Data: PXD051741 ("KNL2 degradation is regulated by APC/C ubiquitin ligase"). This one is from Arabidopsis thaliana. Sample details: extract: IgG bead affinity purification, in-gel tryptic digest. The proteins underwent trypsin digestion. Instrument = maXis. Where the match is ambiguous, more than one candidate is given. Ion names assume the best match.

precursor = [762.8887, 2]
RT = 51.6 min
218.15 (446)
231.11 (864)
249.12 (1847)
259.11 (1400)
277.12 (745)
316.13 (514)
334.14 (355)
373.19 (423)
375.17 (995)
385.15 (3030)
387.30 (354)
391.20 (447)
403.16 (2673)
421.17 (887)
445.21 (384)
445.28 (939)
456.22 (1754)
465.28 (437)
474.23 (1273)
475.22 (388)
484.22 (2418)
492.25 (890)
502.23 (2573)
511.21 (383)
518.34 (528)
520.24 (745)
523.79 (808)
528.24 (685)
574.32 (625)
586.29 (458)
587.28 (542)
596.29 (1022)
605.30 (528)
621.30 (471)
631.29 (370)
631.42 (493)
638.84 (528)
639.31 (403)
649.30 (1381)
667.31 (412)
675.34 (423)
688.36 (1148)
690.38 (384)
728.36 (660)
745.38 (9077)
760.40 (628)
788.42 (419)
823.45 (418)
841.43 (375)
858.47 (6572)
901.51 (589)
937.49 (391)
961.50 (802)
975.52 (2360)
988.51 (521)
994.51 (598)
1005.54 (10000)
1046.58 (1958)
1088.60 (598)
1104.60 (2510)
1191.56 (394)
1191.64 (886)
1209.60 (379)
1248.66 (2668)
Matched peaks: 218.15 y2, 445.28 y4, 574.32 y5, 688.36 y6, 745.38 y7, 858.47 y8, 1005.54 y9, 1104.60 y10, 1191.64 y11, 1248.66 y12, 277.12 b2, 334.14 b3, 421.17 b4, 520.24 b5, 667.31 b6, 728.36 y7-NH3, 841.43 y8-NH3, 988.51 y9-NH3, 259.11 b2-H2O, 316.13 b3-H2O, 403.16 b4-H2O, 502.23 b5-H2O, 649.30 b6-H2O, 249.12 a2, 492.25 a5, 639.31 a6, 391.20 internal FGSV
Peptide call: EFGSVFLGNENLAK
How sure: 0.99
Mods: none
Chemical formula: C69H105N17O22
Bonds covered: 10 of 13
Residues whose order the peaks leave open: E1-F2, N11-L12, A13-K14
Another precursor seems to contribute: IITHPNFNGNTLDNDIMLIK, 3+, precursor 761.73. Ions: 465.28 b4, 823.45 b7, 937.49 b8, 961.50 y8, 994.51 b9, 1209.60 b11